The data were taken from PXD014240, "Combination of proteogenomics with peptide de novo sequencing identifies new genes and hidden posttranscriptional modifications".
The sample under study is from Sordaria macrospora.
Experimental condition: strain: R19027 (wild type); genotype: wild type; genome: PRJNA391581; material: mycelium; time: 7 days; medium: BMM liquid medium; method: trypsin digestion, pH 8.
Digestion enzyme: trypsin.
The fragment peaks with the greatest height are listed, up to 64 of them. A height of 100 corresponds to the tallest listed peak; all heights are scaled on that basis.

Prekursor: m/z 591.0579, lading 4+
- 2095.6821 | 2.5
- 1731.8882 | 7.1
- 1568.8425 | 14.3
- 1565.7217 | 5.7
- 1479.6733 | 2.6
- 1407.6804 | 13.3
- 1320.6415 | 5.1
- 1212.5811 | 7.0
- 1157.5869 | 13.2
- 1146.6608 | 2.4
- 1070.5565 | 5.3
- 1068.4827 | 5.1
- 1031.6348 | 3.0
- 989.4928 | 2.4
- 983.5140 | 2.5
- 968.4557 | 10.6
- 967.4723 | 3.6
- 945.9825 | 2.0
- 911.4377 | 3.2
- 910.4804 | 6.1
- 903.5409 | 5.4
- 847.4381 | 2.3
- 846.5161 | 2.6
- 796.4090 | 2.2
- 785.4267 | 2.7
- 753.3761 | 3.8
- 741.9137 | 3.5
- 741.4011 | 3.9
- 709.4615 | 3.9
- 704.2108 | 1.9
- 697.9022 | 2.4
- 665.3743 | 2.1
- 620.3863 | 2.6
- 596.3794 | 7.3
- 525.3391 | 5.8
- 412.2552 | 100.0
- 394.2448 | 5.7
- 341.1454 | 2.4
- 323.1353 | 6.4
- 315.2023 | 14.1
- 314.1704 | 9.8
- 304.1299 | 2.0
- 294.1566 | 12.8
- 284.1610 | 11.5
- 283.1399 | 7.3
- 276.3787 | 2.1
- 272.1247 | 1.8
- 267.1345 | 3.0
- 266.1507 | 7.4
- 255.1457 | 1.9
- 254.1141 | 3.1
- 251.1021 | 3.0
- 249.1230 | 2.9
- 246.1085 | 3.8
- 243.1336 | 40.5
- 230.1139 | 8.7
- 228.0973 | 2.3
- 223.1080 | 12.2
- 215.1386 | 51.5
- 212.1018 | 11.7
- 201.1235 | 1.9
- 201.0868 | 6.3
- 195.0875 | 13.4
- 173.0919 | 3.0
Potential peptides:
1. IEAASASYSSTFDKGHLALPPAK (secure)
Chemical formula: C106H165N27O34
Monoisotopic mass: 2360.2012 Da
Precursor error: +0.5 ppm
Explained intensity: 68%
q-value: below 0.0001
Neutral mass: 2360.202 Da
Marked peaks:
  173.0919 int. EA-CO
  195.0875 int. GH
  201.0868 int. EA
  201.1235 y2-NH3
  212.1018 int. AAS-H2O
  215.1386 a2
  223.1080 int. SY-CO
  228.0973 int. SAS-H2O
  230.1139 int. AAS
  243.1336 b2
  246.1085 int. SAS
  249.1230 int. TF
  251.1021 int. SY
  254.1141 int. EAA-H2O
  266.1507 int. PPA
  272.1247 int. EAA
  314.1704 b3
  315.2023 y3
  394.2448 y4-H2O
  412.2552 y4
  525.3391 y5
  596.3794 y6
  709.4615 y7
  741.4011 y14++
  846.5161 y8
  903.5409 y9
  1031.6348 y10
  1068.4827 b11
  1146.6608 y11
  1568.8425 y15